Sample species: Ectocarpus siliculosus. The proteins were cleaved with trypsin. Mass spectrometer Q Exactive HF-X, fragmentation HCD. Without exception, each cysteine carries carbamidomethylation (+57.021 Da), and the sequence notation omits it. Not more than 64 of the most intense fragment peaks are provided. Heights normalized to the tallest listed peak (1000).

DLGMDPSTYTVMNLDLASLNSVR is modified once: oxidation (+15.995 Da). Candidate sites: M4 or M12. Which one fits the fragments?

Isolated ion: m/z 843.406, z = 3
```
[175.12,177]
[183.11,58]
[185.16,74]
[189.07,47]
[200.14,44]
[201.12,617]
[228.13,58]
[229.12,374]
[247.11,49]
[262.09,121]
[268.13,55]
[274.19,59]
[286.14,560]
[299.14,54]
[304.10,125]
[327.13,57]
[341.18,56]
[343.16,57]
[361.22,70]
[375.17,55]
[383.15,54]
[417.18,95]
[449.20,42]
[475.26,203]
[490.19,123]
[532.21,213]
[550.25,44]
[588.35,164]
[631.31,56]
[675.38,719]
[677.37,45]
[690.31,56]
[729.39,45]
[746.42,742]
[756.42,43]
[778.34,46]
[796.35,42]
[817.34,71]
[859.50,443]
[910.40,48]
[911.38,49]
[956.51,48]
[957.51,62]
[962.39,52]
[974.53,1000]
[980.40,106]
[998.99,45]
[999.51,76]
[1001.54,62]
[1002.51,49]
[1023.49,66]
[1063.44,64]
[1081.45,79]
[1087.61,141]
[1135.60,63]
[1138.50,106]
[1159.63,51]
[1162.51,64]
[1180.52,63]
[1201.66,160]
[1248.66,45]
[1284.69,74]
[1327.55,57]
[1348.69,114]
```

The modification must be on M12, not on M4, to fit b5+ at 532.21, b9+ at 980.40 and y12+ at 1348.69. The location is M12: DLGMDPSTYTVM(ox)NLDLASLNSVR.

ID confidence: 99%
Peaks accounted for: 175.12 is y1+, 274.19 is y2+, 361.22 is y3+, 475.26 is y4+, 588.35 is y5+, 675.38 is y6+, 746.42 is y7+, 859.50 is y8+, 974.53 is y9+, 1087.61 is y10+, 1201.66 is y11+, 1348.69 is y12+, 229.12 is b2+, 286.14 is b3+, 417.18 is b4+, 532.21 is b5+, 817.34 is b8+, 980.40 is b9+, 1081.45 is b10+, 1180.52 is b11+, 1327.55 is b12+, 729.39 is y7-NH3+, 956.51 is y9-H2O+, 957.51 is y9-NH3+, 1284.69 is y12-CH4SO+, 268.13 is b3-H2O+, 962.39 is b9-H2O+, 1063.44 is b10-H2O+, 1162.51 is b11-H2O+, 201.12 is a2+, 189.07 is int(GM), 200.14 is int(NL-CO), 228.13 is int(NL), 247.11 is int(VM(ox)), 262.09 is int(M(ox)N), 304.10 is int(GMD), 343.16 is int(NLD), 375.17 is int(M(ox)NL), 449.20 is int(PSTY), 490.19 is int(M(ox)NLD), 550.25 is int(PSTYT)